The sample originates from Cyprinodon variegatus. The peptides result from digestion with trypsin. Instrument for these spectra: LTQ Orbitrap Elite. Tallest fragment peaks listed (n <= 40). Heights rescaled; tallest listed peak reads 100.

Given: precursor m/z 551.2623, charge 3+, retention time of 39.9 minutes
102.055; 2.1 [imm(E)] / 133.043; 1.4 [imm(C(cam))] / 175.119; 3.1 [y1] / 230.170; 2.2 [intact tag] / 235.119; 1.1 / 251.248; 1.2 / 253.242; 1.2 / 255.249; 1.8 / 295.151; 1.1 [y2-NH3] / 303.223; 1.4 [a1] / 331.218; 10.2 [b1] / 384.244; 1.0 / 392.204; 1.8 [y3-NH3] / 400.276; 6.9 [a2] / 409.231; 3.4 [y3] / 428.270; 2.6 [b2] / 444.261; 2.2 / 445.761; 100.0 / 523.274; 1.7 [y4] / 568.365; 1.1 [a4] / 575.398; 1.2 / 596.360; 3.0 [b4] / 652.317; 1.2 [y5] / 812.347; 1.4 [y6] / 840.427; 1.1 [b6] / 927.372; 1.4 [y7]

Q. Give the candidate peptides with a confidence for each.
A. [TMT6plex]-TPPAEDC[Carbamidomethyl]ENPHR
Match probability: 99%

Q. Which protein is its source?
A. Solute carrier family 38 member 3a (A0A3Q2DKQ6), residues 38 to 49.